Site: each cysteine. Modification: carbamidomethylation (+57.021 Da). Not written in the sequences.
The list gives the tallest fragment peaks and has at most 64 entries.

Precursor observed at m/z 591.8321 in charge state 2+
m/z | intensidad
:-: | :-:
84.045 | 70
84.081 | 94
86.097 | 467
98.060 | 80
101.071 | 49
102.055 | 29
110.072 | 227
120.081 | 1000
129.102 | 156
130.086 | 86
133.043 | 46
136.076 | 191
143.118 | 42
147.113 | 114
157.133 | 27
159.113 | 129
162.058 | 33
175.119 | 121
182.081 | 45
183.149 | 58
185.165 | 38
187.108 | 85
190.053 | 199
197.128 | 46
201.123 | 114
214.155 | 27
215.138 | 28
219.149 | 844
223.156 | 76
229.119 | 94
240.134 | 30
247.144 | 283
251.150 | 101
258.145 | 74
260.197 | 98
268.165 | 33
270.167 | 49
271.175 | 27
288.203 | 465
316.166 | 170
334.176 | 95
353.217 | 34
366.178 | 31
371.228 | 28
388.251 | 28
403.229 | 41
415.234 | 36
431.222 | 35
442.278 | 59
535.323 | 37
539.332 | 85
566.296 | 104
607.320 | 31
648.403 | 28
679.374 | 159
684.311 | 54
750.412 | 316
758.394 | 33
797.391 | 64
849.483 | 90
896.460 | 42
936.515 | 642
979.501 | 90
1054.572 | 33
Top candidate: FVSVALYDLR (99%)
Modified residues: none | Molecular formula: C56H87N13O15
Ions assigned: 120.081: immonium F | 219.149: a2 | 936.515: y8 | 86.097: immonium L/I | 288.203: y2 | 750.412: y6 | 247.144: b2 | 136.076: immonium Y | 316.166: b3-H2O | 679.374: y5 | 159.113: int. VS-CO | 175.119: y1 | 201.123: int. DL-CO | 566.296: y4 | 334.176: b3 | 229.119: int. DL | 849.483: y7 | 187.108: int. VS | 258.145: int. SVA | 403.229: y3 | 415.234: b4-H2O | 240.134: int. SVA-H2O | 371.228: int. SVAL | 271.175: y2-NH3

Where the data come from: organism=Homo sapiens. Sample conditions: material: peripheral blood mononuclear cell nuclear extract; treatment: none (nuclear proteome); extract: nuclear extract, FASP digest; method: label-free, SAX fractionation; fraction: SAX pH 8. Which fragmentation method? HCD.